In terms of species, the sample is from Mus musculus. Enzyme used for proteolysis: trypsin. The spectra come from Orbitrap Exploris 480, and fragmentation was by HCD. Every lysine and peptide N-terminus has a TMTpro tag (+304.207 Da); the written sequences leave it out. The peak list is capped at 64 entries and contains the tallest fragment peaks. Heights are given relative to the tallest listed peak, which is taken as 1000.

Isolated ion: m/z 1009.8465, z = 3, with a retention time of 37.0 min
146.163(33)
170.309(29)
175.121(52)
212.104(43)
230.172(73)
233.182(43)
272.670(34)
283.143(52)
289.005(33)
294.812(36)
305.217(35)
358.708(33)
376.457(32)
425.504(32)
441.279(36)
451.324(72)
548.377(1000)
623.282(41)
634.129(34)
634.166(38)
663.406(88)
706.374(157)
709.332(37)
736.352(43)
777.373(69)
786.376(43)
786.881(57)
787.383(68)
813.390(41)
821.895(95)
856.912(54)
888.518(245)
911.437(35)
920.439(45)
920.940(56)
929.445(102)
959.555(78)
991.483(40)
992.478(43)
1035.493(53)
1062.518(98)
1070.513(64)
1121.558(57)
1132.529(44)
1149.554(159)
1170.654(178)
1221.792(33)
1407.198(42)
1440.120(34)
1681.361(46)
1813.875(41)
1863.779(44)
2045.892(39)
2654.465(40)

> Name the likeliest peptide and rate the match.
  SAQDGNNASPSHTASQPNAPQDPK 99%

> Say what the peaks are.
212.104 int(PN); 283.143 int(PNA); 305.217 intact tag; 451.324 y1; 548.377 y2; 623.282 int(PNAPQD); 663.406 y3; 706.374 b4; 777.373 b13-H2O²⁺; 786.376 b13²⁺; 786.881 b13²⁺ 13C; 787.383 b13²⁺ 13C2; 813.390 b14-NH3²⁺; 821.895 b14²⁺; 888.518 y5; 920.439 b16-H2O²⁺; 920.940 b16-H2O²⁺ 13C; 929.445 b16²⁺; 959.555 y6; 991.483 b7; 1062.518 b8; 1070.513 b19²⁺; 1121.558 a9; 1132.529 b9-NH3; 1149.554 b9; 1170.654 y8

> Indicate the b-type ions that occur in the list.
b4, b7, b8, b9, b13, b14, b16 and b19.

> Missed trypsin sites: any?
None were missed.

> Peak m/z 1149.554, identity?
m/z 1149.554 represents b9, namely the first 9 residues (SAQDGNNAS), charge 1+.

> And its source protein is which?
E3 ubiquitin-protein ligase DZIP3 (Dzip3, Q7TPV2), residues 1097 to 1120.